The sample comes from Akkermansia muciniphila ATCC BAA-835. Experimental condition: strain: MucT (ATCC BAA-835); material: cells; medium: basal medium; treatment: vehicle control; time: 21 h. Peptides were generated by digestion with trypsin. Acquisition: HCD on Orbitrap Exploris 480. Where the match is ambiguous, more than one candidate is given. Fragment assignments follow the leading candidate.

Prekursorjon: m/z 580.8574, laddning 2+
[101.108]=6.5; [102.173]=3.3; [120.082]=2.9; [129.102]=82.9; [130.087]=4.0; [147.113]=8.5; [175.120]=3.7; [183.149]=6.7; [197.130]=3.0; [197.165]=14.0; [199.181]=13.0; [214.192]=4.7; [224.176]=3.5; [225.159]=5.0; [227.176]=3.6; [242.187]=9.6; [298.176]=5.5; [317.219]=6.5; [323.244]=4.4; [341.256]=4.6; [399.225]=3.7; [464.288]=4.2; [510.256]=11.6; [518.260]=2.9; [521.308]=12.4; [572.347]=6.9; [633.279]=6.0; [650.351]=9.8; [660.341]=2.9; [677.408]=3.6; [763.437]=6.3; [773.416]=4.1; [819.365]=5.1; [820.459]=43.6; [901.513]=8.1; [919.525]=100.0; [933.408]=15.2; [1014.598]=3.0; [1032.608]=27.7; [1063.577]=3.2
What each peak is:
- a1, 101.108
- Imm-F, 120.082
- y1-H2O, 129.102
- y1-NH3, 130.087
- y1, 147.113
- a2, 214.192
- b2-H2O, 224.176
- b2-NH3, 225.159
- b2, 242.187
- y3, 317.219
- b3-H2O, 323.244
- b3, 341.256
- int VGLE, 399.225
- y4, 464.288
- y5, 521.308
- prec-NH3^2+, 572.347
- y6, 650.351
- y7, 763.437
- y8, 820.459
- b9, 901.513
- y9, 919.525
- b10, 1014.598
- y10, 1032.608
Candidate: KIVGLEGFGIK (almost certain, 99%)
Molecular formula: C55H93N13O14; Precursor error: +3.2 ppm; Matched intensity: 77%; Bonds covered: 10 of 10; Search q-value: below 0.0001; Precursor neutral mass: 1159.700 Da